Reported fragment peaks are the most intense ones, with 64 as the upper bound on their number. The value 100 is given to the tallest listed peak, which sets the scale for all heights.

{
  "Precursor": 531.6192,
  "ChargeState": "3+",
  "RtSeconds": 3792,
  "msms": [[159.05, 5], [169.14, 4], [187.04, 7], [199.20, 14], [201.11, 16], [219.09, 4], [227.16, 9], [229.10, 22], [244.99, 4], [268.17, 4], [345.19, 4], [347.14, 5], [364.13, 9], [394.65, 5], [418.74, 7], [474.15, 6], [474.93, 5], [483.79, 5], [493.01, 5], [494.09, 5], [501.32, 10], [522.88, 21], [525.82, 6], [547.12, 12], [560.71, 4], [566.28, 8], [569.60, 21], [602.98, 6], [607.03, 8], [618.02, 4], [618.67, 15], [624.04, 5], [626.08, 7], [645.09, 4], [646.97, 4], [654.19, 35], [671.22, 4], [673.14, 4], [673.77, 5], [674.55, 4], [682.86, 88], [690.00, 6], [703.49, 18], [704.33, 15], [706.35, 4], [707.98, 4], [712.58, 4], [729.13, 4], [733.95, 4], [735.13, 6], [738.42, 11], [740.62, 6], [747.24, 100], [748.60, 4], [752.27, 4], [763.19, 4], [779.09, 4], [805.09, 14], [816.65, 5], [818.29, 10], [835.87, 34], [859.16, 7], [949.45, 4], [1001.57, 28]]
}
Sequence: VELIHPVAMEEGLR, near certain, 99%
Mods: none
Molecular formula: C70H117N19O21S
Monoisotopic mass: 1591.8392 Da
Matched intensity: 42%
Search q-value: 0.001
Observed mass: 1591.836 Da
Peak annotations: y_13++ = 747.24, y_12++ = 682.86, y_9 = 1001.57, b_2 = 229.10, y_10++ = 569.60, a_2 = 201.11, y_13-H2O++ = 738.42, y_9++ = 501.32, y_4 = 474.15

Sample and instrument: Proteins were digested with trypsin. Instrument: Orbitrap Fusion Lumos; fragmentation: HCD. The fragment scans are low resolution (about ±0.5 m/z).